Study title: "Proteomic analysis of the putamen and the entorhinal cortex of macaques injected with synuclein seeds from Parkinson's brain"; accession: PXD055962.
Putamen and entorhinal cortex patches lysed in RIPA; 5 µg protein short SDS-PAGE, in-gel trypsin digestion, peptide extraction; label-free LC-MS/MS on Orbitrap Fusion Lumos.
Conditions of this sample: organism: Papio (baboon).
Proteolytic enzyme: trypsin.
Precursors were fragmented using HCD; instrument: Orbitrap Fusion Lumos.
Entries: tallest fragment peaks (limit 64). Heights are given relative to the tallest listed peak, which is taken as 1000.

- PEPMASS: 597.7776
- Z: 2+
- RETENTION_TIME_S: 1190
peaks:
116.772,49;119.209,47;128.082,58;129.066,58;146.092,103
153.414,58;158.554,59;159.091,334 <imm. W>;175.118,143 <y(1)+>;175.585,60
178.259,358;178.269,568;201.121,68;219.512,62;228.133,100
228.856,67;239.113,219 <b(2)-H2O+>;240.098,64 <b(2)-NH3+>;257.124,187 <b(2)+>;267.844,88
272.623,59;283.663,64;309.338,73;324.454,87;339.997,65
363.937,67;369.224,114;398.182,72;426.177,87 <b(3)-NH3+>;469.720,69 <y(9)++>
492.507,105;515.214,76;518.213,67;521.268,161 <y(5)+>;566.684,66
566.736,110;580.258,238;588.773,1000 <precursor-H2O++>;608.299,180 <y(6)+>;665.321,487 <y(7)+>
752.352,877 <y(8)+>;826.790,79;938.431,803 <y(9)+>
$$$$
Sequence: QQWSGSGTTSR
Chance of being right: 99%
Monoisotopic mass: 1193.5425 Da
Precursor error: -1.6 ppm
Cleavages seen: 6 of 10
Source protein: ADP-ribosyl cyclase/cyclic ADP-ribose hydrolase 1 (CD38, A0A096NZG8)
Neutral mass: 1193.541 Da
Stretches of unproven order: G7-S10